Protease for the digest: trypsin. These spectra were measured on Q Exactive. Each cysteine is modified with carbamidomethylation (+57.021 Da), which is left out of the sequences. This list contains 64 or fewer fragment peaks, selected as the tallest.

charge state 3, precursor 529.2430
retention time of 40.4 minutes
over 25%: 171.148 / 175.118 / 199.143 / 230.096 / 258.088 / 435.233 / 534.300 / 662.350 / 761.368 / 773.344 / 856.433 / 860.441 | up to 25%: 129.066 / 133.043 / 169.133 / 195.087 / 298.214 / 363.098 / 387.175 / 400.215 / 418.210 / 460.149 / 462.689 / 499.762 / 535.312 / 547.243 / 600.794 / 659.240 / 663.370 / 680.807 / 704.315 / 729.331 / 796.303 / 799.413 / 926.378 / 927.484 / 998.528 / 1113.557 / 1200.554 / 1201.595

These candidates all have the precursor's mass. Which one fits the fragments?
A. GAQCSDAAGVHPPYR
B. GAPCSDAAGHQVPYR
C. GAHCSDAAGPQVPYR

GAPCSDAAGHQVPYR, labeled B. Count of matched b and y ions: 4 for A, 18 for B and 7 for C.

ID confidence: 0.99
Fragment assignments:
y1+: 175.118
y3+: 435.233
y4+: 534.300
y5+: 662.350
y6+: 799.413
y6++: 400.215
y7+: 856.433
y8+: 927.484
y9+: 998.528
y9++: 499.762
y10+: 1113.557
y11+: 1200.554
y11++: 600.794
y12++: 680.807
y13++: 729.331
b2+: 129.066
b7+: 659.240
b10++: 462.689
y3-NH3+: 418.210
int. GH: 195.087
int. PC-CO: 230.096
int. PC: 258.088
int. CSD: 363.098
int. PCSD: 460.149
immonium C(cam): 133.043